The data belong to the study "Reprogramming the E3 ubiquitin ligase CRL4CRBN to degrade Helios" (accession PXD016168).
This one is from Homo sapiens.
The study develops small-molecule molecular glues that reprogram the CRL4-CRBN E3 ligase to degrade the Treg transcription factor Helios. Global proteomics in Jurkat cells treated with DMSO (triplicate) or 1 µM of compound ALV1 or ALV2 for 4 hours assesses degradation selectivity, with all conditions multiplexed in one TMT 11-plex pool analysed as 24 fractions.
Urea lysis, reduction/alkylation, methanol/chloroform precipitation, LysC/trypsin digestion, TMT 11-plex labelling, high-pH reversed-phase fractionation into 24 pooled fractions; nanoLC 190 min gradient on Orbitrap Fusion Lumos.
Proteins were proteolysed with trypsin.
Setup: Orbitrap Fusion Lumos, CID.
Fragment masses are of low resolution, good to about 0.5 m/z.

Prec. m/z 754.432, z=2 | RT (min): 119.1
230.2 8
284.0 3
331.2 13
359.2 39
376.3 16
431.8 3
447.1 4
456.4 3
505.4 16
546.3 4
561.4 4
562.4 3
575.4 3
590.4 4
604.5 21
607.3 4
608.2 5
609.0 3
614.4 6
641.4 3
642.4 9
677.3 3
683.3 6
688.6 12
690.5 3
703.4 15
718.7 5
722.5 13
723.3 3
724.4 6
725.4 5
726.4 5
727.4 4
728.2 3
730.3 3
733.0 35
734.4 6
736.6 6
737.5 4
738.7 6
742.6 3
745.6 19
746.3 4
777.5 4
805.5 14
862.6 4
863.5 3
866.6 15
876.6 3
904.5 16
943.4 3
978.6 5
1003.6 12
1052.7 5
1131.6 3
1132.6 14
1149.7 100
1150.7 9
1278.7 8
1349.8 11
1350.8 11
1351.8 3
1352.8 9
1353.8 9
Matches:
#1 (tmt)-EPWYVVEK(tmt) (secure, 99%)
Calculated monoisotopic mass: 1506.8488 Da | Explained intensity: 58% | Organism: Homo sapiens
Marked peaks: [(331.2, "a1"), (359.2, "b1"), (376.3, "y1"), (456.4, "b2"), (505.4, "y2"), (575.4, "y7(2+)"), (604.5, "y3"), (614.4, "a3"), (642.4, "b3"), (703.4, "y4"), (745.6, "prec-H2O(2+)"), (777.5, "a4"), (805.5, "b4"), (866.6, "y5"), (876.6, "a5"), (904.5, "b5"), (1003.6, "b6"), (1052.7, "y6"), (1132.6, "b7"), (1149.7, "y7"), (1150.7, "y7 13C")]